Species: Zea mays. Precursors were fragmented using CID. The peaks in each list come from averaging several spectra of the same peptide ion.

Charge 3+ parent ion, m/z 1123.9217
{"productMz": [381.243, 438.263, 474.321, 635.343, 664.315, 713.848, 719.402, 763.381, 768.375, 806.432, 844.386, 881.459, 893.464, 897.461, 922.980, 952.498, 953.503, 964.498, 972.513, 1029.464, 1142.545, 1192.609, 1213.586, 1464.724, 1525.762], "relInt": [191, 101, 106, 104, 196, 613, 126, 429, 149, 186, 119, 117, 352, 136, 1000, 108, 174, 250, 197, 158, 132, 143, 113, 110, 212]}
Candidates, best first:
1) NLSQQC[+57.0215]LNALANVVPGLIGGSADLASSNMTLLK 90%
Formula: C143H245N41O48S2; Share of listed intensity explained: 63%; Cleavages seen: 13 of 32; Protein's organism: Zea mays; Residues the ladder does not order: N1-L7, N8-A9, N12-V13, P15-I18, G19-A22, D23-L24, N28-M29, T30-K33
Annotated peaks: 922.98 = y19 2+; 893.46 = y8; 964.50 = y9; 1525.76 = b14; 972.51 = y20 2+; 381.24 = int(PGLI); 806.43 = y7; 1029.46 = b9; 1192.61 = y11; 1142.55 = b10; 719.40 = y6; 844.39 = b7; 1213.59 = b11; 1464.72 = y15; 474.32 = y4; 438.26 = int(PGLIG)